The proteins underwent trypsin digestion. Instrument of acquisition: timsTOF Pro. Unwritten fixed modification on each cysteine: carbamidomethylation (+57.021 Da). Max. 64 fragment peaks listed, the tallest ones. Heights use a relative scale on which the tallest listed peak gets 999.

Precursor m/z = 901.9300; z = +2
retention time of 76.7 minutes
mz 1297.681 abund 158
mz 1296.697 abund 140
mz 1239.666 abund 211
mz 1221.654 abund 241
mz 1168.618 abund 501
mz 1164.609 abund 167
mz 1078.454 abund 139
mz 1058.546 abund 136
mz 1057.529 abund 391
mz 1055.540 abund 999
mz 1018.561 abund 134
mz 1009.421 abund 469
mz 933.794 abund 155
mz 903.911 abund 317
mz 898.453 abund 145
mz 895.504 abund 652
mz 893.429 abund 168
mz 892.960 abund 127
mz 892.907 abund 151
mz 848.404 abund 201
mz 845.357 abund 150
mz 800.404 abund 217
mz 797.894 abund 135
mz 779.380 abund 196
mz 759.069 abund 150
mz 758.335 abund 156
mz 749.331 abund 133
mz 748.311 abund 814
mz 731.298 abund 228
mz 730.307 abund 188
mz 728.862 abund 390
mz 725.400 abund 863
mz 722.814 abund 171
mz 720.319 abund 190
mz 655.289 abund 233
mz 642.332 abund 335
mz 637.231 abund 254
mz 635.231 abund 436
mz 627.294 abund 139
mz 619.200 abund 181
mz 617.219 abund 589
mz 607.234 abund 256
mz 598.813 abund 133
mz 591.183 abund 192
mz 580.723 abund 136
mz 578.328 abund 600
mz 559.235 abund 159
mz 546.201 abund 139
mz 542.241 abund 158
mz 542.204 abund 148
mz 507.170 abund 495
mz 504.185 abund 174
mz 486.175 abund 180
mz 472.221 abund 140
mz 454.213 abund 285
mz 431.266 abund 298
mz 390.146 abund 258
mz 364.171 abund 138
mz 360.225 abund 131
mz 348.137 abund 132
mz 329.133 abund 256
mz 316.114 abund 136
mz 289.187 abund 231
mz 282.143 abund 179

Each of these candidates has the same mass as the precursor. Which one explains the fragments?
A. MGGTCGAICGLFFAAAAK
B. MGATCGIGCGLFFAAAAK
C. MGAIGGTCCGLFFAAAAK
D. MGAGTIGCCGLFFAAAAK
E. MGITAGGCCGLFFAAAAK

A
Matched b and y fragment ions: 16 for A, 9 for B, 9 for C, 9 for D and 9 for E.

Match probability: 0.99
Annotation:
289.187: y_3
329.133: b_4-18
360.225: y_4
390.146: internal TCGA
431.266: y_5
507.170: b_5
578.328: y_6
607.234: a_7
617.219: b_7-18
635.231: b_7
720.319: a_8
725.400: y_7
728.862: y_14^2
730.307: b_8-18
748.311: b_8
779.380: y_15^2
892.907: prec-18^2
895.504: y_9
1055.540: y_10
1078.454: b_11
1168.618: y_11
1239.666: y_12
1296.697: y_13